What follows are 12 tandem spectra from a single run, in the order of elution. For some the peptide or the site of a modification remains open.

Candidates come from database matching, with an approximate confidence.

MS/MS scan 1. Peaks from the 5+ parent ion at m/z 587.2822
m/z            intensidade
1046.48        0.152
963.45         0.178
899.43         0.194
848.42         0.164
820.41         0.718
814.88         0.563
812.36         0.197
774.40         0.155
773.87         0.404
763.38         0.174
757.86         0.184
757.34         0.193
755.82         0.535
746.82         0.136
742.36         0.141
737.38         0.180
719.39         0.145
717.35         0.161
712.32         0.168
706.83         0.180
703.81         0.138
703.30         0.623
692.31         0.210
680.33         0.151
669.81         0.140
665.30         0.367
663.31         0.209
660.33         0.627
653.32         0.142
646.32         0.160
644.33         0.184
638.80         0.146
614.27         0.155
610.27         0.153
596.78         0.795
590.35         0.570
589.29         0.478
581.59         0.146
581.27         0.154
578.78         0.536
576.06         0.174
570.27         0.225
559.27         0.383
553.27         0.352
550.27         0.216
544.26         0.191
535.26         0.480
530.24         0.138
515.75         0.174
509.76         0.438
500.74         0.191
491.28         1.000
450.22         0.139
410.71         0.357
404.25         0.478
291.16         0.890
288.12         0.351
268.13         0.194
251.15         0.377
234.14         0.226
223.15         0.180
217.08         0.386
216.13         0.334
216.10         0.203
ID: (cam)-KPQSHGQPTSSINTSSKM(ox)DEEVSLGSK
Certainty: 30%
Could also be: KPQSH(cam)GQPTSSINTSSKM(ox)DEEVSLGSK (10%)
The peaks do not settle the modification site.
Interpreted peaks, assuming the first: y2 = 234.14, y3 = 291.16, y4 = 404.25, y5 = 491.28, y6 = 590.35, y7 = 719.39, y8 = 848.42, y9 = 963.45, y12²⁺ = 663.31, y13²⁺ = 706.83, y14²⁺ = 757.34, b7 = 820.41, b7²⁺ = 410.71, b9²⁺ = 509.76, b10²⁺ = 553.27, b11²⁺ = 596.78, b12²⁺ = 653.32, y2-H2O = 216.13, b8-H2O = 899.43, b8-H2O²⁺ = 450.22, b9-H2O²⁺ = 500.74, b10-H2O²⁺ = 544.26, b12-H2O²⁺ = 644.33, int QS = 216.10

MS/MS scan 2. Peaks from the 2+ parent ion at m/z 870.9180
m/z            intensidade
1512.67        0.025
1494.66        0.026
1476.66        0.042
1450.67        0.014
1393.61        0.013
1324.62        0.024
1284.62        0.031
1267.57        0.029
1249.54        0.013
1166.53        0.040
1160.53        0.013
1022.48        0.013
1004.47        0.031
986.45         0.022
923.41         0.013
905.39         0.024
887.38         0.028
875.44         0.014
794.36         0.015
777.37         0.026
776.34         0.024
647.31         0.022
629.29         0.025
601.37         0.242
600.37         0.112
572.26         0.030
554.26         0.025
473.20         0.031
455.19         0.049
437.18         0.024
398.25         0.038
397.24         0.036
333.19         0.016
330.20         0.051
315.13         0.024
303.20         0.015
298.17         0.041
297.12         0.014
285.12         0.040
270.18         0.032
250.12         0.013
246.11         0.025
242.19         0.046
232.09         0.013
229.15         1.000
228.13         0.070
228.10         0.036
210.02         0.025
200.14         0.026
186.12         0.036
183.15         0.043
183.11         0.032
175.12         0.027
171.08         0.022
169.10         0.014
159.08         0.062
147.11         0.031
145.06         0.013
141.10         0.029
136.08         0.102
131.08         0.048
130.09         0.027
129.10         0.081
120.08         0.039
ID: SASGSTVE(cam)FKDTGSTPI
Certainty: 65%
Could also be: none close
Interpreted peaks: y2 = 229.15, y3 = 330.20, b2 = 159.08, b3 = 246.11, b8 = 776.34, b9 = 923.41, b11 = 1166.53, b12 = 1267.57, b15 = 1512.67, b3-H2O = 228.10, b4-H2O = 285.12, b6-H2O = 473.20, b7-H2O = 572.26, b9-H2O = 905.39, b14-H2O = 1393.61, b15-H2O = 1494.66, a2 = 131.08, int SG = 145.06, int SGS = 232.09, immonium F = 120.08

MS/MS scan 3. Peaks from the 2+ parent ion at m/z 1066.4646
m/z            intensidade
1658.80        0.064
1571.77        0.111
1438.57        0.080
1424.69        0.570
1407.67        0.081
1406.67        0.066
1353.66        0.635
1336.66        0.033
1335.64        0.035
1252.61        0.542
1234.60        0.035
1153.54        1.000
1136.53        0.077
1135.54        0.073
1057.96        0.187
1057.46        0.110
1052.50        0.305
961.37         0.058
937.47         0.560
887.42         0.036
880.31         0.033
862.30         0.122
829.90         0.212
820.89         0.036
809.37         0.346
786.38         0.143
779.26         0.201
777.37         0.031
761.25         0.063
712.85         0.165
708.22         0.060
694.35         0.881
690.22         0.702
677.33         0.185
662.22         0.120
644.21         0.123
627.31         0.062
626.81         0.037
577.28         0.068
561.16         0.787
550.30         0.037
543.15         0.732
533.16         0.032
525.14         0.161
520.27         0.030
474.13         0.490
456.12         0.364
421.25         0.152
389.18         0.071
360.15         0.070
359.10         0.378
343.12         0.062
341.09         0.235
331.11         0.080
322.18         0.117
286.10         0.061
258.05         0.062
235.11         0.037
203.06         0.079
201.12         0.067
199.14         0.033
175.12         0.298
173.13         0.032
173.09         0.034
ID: C(pyrocam)GGTDSFATVTDKDGSEVFR
Certainty: 70%
Could also be: none close
Interpreted peaks: y1 = 175.12, y2 = 322.18, y3 = 421.25, y4 = 550.30, y6 = 694.35, y7 = 809.37, y8 = 937.47, y9 = 1052.50, y10 = 1153.54, y10²⁺ = 577.28, y11 = 1252.61, y11²⁺ = 626.81, y12 = 1353.66, y12²⁺ = 677.33, y13 = 1424.69, y13²⁺ = 712.85, y14 = 1571.77, y14²⁺ = 786.38, y15 = 1658.80, y15²⁺ = 829.90, y16²⁺ = 887.42, b3 = 258.05, b4 = 359.10, b5 = 474.13, b6 = 561.16, b7 = 708.22, b8 = 779.26, b9 = 880.31, b14 = 1438.57, y10-H2O = 1135.54, y11-H2O = 1234.60, y12-H2O = 1335.64, y13-NH3 = 1407.67, y15-H2O²⁺ = 820.89, b4-H2O = 341.09, b5-H2O = 456.12, b6-H2O = 543.15, b7-H2O = 690.22, b8-H2O = 761.25, b9-H2O = 862.30, b10-H2O = 961.37, a4 = 331.11, a6 = 533.16, parent-H2O²⁺ = 1057.46, parent-NH3²⁺ = 1057.96, int AT = 173.09, int TV-CO = 173.13, int TV = 201.12, int DS = 203.06, int SF = 235.11, y10-H2O 13C = 1136.53

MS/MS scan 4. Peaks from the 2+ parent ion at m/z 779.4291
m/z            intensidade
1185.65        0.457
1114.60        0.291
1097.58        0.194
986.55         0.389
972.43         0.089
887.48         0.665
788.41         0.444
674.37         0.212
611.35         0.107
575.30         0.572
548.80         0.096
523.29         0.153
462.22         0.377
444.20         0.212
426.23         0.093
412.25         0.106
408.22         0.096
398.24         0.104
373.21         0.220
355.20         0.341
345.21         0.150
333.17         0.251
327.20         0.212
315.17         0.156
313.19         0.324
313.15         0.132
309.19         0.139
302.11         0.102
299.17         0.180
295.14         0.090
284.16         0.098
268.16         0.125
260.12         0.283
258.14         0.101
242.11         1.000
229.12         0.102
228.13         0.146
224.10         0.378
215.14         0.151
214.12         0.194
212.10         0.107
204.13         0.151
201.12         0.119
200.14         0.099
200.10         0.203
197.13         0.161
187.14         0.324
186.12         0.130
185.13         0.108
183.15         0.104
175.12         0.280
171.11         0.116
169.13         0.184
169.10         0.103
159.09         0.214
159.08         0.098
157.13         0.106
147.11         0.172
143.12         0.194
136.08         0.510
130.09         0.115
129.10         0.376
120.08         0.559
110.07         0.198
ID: ASTIAQVVNVLEE(cam)K
Certainty: 70%
Could also be: none close
Interpreted peaks: y1 = 147.11, y2 = 333.17, y3 = 462.22, y4 = 575.30, y5 = 674.37, y6 = 788.41, y7 = 887.48, y8 = 986.55, y9 = 1114.60, y10 = 1185.65, b2 = 159.08, b3 = 260.12, b4 = 373.21, y1-H2O = 129.10, y1-NH3 = 130.09, y2-H2O = 315.17, y3-H2O = 444.20, y9-NH3 = 1097.58, y9-H2O²⁺ = 548.80, b3-H2O = 242.11, b4-H2O = 355.20, b5-H2O = 426.23, a4 = 345.21, int IA-CO = 157.13, int IA = 185.13, int VN-CO = 186.12, int TI-CO = 187.14, int TI-H2O = 197.13, int AQ = 200.10, int QV-CO = 200.14, int VN = 214.12, int TI = 215.14, int QV = 228.13, int AQV = 299.17, int IAQ = 313.19, int QVV = 327.20, int AQVV = 398.24, int IAQV = 412.25

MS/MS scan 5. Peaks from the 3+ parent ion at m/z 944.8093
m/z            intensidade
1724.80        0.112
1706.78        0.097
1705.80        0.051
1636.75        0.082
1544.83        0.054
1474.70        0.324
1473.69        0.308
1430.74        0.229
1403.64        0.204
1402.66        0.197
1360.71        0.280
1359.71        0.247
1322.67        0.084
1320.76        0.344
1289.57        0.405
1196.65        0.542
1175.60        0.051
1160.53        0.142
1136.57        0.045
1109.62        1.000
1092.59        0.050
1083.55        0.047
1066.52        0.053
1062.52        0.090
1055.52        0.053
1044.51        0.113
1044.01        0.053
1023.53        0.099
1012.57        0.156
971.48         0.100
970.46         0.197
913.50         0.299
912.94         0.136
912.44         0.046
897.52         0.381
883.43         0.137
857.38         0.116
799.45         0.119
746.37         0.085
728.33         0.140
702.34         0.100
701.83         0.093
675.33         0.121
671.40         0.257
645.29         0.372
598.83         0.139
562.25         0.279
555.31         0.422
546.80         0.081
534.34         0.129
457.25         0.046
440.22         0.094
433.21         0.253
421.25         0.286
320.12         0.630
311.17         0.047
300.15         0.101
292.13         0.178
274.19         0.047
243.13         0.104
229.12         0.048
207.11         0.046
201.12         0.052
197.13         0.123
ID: FD(cam)IELAHGGYELAYSPVNQHIFVR
Certainty: 40%
Could also be: (cam)-FDIELAHGGYELAYSPVNQHIFVR (35%)
The peaks do not settle the modification site.
Interpreted peaks, assuming the first: y2 = 274.19, y3 = 421.25, y4 = 534.34, y5 = 671.40, y6 = 799.45, y7 = 913.50, y7²⁺ = 457.25, y8 = 1012.57, y9 = 1109.62, y9²⁺ = 555.31, y10 = 1196.65, y10²⁺ = 598.83, y11 = 1359.71, y12 = 1430.74, y18²⁺ = 1044.01, b2 = 320.12, b3 = 433.21, b4 = 562.25, b5 = 675.33, b6 = 746.37, b7 = 883.43, b10 = 1160.53, b11 = 1289.57, b11²⁺ = 645.29, b12 = 1402.66, b12²⁺ = 701.83, b13 = 1473.69, b14 = 1636.75, y9-NH3 = 1092.59, y9-NH3²⁺ = 546.80, a2 = 292.13, int PV = 197.13, int IE = 243.13, int PVN = 311.17, b12²⁺ 13C = 702.34, y18²⁺ 13C = 1044.51, y11 13C = 1360.71, b13 13C = 1474.70

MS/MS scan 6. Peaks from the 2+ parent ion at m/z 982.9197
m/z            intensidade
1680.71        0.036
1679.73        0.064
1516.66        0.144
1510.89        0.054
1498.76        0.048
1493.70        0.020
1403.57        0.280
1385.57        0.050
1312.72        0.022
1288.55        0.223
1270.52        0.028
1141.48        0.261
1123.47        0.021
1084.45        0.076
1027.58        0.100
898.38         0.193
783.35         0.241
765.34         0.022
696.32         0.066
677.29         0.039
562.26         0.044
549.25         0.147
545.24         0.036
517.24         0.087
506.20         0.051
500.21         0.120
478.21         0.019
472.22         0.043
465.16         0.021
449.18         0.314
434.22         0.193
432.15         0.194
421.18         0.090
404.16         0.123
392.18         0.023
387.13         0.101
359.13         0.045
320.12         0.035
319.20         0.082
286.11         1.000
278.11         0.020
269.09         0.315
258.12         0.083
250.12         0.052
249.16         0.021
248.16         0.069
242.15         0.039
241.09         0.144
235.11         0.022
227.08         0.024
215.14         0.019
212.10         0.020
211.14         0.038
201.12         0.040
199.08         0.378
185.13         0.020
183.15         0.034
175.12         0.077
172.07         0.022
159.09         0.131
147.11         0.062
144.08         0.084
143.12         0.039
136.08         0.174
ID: (cam)-NNYIDFGWDSFDDATK
Certainty: 75%
Could also be: none close
Interpreted peaks: y1 = 147.11, y2 = 248.16, y3 = 319.20, y4 = 434.22, y5 = 549.25, y6 = 696.32, y7 = 783.35, y8 = 898.38, y9 = 1084.45, y10 = 1141.48, y11 = 1288.55, y12 = 1403.57, y13 = 1516.66, y14 = 1679.73, b1 = 172.07, b2 = 286.11, b3 = 449.18, b4 = 562.26, b5 = 677.29, y7-H2O = 765.34, y10-H2O = 1123.47, y12-H2O = 1385.57, b2-NH3 = 269.09, b3-NH3 = 432.15, b4-NH3 = 545.24, a1 = 144.08, a2 = 258.12, a3 = 421.18, int SF = 235.11, int NY-CO = 250.12, int NY = 278.11, int DFG = 320.12, int GWD = 359.13, int YID = 392.18, int DSFD = 465.16, int DFGW = 506.20, immonium Y = 136.08, immonium W = 159.09

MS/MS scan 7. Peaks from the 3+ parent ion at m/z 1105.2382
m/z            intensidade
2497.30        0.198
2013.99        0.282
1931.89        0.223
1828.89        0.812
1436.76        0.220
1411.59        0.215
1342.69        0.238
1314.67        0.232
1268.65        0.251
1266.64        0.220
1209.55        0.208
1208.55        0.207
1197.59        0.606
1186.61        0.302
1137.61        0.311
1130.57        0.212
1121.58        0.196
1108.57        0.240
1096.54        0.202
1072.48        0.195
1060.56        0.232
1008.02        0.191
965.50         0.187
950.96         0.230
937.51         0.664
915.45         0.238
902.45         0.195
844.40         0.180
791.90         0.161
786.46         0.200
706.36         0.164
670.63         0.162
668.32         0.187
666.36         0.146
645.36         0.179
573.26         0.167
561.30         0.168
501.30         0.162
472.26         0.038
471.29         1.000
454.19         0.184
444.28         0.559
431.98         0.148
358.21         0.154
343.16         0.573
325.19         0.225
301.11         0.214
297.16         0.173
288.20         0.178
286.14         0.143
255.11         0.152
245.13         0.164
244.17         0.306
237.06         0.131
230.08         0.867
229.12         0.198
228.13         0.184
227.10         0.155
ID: DNIAGLVDFLKNPTTYDGLESIAEVH(cam)PSIK
Certainty: 25%
Could also be: DNIAGLVDFLKNPTTYDGLESIAE(cam)VHPSIK (10%)
The peaks do not settle the modification site.
Interpreted peaks, assuming the first: y4 = 444.28, y8 = 937.51, y10 = 1137.61, y13 = 1436.76, y18 = 2013.99, b2 = 230.08, b3 = 343.16, b5-NH3 = 454.19, b15-NH3²⁺ = 791.90, int DGL = 286.14

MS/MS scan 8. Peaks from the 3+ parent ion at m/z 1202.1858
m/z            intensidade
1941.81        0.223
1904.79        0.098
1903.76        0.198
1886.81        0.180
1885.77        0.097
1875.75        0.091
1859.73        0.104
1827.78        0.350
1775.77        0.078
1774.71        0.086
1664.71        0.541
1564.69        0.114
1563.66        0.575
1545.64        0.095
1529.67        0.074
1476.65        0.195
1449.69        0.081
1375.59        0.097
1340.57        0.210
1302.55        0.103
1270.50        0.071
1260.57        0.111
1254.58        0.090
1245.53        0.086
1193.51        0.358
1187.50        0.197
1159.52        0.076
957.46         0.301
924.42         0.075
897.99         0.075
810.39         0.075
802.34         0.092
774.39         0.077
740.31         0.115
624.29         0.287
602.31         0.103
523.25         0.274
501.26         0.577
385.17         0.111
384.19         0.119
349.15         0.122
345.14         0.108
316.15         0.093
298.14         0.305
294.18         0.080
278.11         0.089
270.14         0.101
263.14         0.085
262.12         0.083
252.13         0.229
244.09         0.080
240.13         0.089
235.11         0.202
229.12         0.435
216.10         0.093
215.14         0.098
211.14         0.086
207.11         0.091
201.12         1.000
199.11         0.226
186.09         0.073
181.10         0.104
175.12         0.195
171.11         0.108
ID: not identified

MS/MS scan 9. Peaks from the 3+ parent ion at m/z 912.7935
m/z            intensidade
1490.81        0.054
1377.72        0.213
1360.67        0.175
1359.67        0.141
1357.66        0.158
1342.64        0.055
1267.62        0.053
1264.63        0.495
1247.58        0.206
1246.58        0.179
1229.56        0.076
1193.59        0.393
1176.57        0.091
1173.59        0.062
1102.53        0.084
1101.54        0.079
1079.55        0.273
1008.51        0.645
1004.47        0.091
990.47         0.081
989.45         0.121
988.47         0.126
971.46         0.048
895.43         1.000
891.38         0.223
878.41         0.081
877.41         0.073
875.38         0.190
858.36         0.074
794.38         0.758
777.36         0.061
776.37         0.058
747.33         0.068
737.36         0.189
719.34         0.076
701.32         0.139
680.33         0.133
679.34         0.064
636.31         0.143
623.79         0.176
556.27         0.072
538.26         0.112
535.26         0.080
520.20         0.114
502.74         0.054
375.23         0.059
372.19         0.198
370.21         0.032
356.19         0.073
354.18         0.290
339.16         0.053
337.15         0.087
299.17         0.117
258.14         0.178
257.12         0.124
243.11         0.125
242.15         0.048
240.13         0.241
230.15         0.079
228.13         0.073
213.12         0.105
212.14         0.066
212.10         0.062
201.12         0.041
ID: (cam)-LSNPSYGDLNQLIANAITGTTC(cam)SLR
Certainty: 60%
Could also be: none close
Interpreted peaks: y3 = 375.23, y4 = 535.26, y5 = 636.31, y6 = 737.36, y7 = 794.38, y8 = 895.43, y9 = 1008.51, y10 = 1079.55, y11 = 1193.59, y12 = 1264.63, y13 = 1377.72, y14 = 1490.81, b2 = 258.14, b3 = 372.19, b5 = 556.27, b6 = 719.34, b8 = 891.38, b9 = 1004.47, b11 = 1246.58, b12 = 1359.67, y8-H2O = 877.41, y8-NH3 = 878.41, y11-NH3 = 1176.57, b2-H2O = 240.13, b3-H2O = 354.18, b5-H2O = 538.26, b6-H2O = 701.32, b12-NH3 = 1342.64, a2 = 230.15, int SL = 201.12, int NP = 212.10, int LN = 228.13, int QL = 242.15, int NQ = 243.11, int ANA = 257.12, int IAN = 299.17, int LNQ = 356.19, int IANA = 370.21, int PSYGD = 520.20, b11 13C = 1247.58, b12 13C = 1360.67

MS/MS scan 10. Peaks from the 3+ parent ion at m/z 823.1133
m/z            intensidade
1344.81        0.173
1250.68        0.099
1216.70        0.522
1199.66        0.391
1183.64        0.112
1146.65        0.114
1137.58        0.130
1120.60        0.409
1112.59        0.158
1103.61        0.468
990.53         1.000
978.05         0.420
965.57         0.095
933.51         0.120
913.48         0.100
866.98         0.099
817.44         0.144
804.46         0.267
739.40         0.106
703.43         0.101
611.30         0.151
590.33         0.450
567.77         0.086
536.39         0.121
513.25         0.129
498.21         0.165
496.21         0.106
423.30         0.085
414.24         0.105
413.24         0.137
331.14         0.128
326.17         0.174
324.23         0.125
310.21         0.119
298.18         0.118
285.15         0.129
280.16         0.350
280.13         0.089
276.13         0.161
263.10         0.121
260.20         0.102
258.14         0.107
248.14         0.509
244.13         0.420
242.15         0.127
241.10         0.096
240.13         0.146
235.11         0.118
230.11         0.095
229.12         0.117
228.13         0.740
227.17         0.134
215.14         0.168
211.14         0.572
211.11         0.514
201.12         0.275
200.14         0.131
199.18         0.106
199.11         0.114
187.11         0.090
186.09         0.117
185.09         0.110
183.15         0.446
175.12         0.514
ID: VQGNNPLD(cam)DLKLLGETIGC(cam)LIK
Certainty: 30%
Could also be: VQGNNPLDD(cam)LKLLGETIGC(cam)LIK (30%); VQGNNPLDDLK(cam)LLGETIGC(cam)LIK (10%)
The peaks do not settle the modification site.
Interpreted peaks, assuming the first: y2 = 260.20, y5 = 590.33, y6 = 703.43, y7 = 804.46, y8 = 933.51, y9 = 990.53, y10 = 1103.61, y11 = 1216.70, y12 = 1344.81, y17²⁺ = 978.05, y20²⁺ = 1120.60, b2 = 228.13, b3 = 285.15, b5 = 513.25, b13²⁺ = 739.40, y11-NH3 = 1199.66, b2-NH3 = 211.11, b5-NH3 = 496.21, a2 = 200.14, parent-NH3³⁺ = 817.44, int PL-CO = 183.15, int QG = 186.09, int LL-CO = 199.18, int DL-CO = 201.12, int PL = 211.14, int TI = 215.14, int LL = 227.17, int DL = 229.12, int IGC(cam) = 331.14, int LLGE = 413.24

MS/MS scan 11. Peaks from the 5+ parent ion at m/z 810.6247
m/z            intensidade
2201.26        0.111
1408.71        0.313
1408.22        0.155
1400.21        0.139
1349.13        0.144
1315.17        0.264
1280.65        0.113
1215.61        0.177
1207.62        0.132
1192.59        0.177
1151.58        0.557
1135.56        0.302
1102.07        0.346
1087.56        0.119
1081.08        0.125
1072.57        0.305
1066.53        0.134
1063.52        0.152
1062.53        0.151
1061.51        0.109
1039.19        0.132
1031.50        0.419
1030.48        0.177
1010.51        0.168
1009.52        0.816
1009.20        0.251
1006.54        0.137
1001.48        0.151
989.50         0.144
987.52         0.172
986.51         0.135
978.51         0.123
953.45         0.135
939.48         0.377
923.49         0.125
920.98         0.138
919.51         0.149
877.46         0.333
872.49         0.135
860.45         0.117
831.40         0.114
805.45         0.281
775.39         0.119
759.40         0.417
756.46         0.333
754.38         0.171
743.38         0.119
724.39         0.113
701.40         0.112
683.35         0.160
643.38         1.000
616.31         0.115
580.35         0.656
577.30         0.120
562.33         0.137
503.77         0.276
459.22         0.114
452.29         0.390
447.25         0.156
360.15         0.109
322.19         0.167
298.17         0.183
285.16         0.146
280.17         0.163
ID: EVLKQPQNSPLSVAQQVALIYTGINGYLDDLPVSNVK, carrying a calcium ion in place of two protons (+37.947 Da) at an undetermined site
Certainty: 40%
Could also be: none close
Interpreted peaks: y4 = 447.25, y6 = 643.38, y6²⁺ = 322.19, y7 = 756.46, y17²⁺ = 953.45, y19²⁺ = 1066.53, y20²⁺ = 1102.07, y21²⁺ = 1151.58, y22²⁺ = 1215.61, y24²⁺ = 1315.17, y26²⁺ = 1408.22, y18-NH3²⁺ = 1001.48, b4-H2O = 452.29, b5-H2O = 580.35, b7-H2O = 805.45, b8-H2O = 919.51, b9-H2O = 1006.54, b9-H2O²⁺ = 503.77, int SPL-H2O = 280.17, int GIN = 285.16, int SPL = 298.17, y26²⁺ 13C = 1408.71

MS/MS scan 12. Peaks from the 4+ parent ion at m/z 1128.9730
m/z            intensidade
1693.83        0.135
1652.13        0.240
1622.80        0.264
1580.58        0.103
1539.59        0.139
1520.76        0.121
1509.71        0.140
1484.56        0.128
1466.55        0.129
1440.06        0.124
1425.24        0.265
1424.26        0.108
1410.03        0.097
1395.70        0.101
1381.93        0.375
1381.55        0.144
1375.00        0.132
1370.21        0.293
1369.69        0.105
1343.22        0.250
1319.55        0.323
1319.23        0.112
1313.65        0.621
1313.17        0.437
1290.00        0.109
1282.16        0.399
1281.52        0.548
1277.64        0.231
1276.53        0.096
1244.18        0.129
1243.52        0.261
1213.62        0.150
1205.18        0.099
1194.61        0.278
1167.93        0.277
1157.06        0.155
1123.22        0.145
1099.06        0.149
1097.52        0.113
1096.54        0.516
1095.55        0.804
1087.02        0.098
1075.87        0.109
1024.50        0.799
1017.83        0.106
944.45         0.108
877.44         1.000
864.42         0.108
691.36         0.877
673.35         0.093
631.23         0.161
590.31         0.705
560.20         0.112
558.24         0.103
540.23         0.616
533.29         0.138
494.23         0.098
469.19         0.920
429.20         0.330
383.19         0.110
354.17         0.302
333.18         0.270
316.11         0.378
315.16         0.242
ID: no reliable match

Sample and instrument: The analysed material came from Phaeodactylum tricornutum. Sample details: material: cells. Digestion was done with trypsin. The spectra were recorded on Q Exactive Plus.